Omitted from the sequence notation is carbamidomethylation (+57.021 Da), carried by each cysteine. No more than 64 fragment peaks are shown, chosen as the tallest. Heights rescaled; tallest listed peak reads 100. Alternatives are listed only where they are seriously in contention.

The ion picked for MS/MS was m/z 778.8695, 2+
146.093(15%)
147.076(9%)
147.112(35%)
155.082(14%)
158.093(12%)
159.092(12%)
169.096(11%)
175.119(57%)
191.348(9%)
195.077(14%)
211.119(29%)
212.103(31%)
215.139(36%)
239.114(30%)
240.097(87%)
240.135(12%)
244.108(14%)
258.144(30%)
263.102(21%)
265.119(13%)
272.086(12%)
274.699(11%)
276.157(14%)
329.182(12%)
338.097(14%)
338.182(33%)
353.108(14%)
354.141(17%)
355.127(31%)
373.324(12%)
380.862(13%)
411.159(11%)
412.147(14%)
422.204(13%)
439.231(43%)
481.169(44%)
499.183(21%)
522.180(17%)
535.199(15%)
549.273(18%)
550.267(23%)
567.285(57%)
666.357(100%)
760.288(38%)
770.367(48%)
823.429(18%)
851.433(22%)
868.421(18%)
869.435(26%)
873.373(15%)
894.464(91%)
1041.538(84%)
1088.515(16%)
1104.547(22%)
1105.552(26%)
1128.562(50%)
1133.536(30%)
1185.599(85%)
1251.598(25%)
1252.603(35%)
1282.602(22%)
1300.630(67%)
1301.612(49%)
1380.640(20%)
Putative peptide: QQDGSFDIVQTYR, probability 0.99
Precursor error: -1.4 ppm
Matched intensity: 60%
Bond coverage: 10 of 12
Protein: Translation initiation factor eIF2B subunit alpha (MMYC01_202219, A0A175WD39)
Species: Madurella mycetomatis
Neutral mass: 1555.724 Da
Order taken from the database: D7-I8
Interpreted peaks: 666.357 -> y5, 894.464 -> y7, 240.097 -> b2-NH3, 1185.599 -> y10, 1041.538 -> y8, 1300.630 -> y11, 175.119 -> y1, 567.285 -> y4, 1128.562 -> y9, 770.367 -> prec-NH3++, 439.231 -> y3, 760.288 -> b7-H2O, 338.182 -> y2, 355.127 -> b3-NH3, 239.114 -> b2-H2O, 550.267 -> y4-NH3, 1282.602 -> y11-H2O, 499.183 -> b5-NH3, 263.102 -> int. FD, 549.273 -> y4-H2O, 354.141 -> b3-H2O, 873.373 -> b8-H2O, 412.147 -> b4-NH3, 422.204 -> y3-NH3, 265.119 -> int. TY, 158.093 -> y1-NH3, 329.182 -> int. VQT, 411.159 -> b4-H2O

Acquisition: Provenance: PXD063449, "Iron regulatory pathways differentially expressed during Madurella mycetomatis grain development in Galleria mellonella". Biological source: Madurella mycetomatis. Sample conditions: strain: MM55; material: mycelia; treatment: iron limitation; time: 7 days; medium: iron-deplete yeast nitrogen base with glucose and glutamine, pH 6.5; extract: SDS lysate, FASP tryptic digest. Enzyme used for proteolysis: trypsin. Instrument: Q Exactive, HCD.